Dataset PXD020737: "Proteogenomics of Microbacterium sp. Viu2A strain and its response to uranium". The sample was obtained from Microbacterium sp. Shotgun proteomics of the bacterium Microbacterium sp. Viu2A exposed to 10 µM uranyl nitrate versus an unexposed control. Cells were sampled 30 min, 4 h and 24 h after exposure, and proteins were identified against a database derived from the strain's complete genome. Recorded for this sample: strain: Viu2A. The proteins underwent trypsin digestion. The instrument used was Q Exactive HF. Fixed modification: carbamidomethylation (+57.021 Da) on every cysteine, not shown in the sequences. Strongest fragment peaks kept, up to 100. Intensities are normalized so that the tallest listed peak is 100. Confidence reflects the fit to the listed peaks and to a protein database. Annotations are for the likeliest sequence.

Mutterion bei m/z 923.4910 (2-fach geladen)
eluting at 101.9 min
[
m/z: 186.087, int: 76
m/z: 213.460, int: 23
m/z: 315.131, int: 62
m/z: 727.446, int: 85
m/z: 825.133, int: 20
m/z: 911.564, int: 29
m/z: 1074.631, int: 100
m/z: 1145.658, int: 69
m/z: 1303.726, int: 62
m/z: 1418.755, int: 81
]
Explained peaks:
- 727.45: y_7
- 911.56: y_9 +AL
- 1074.63: y_10 +Y
- 1145.66: y_11 +A
- 1303.73: y_13 +GT
- 1418.76: y_14 +D
- 186.09: b_2 +NA
- 315.13: b_3 +E
Likeliest peptide: NAEIDGTAYALPLIASAR (0.90)
Molecular formula: C81H132N22O27 | Theoretical neutral mass: 1844.9632 Da | Mass error: +2.3 ppm | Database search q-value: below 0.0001 | Order not shown by the fragments: N1-A2, G6-T7, A10-L11, P12-R18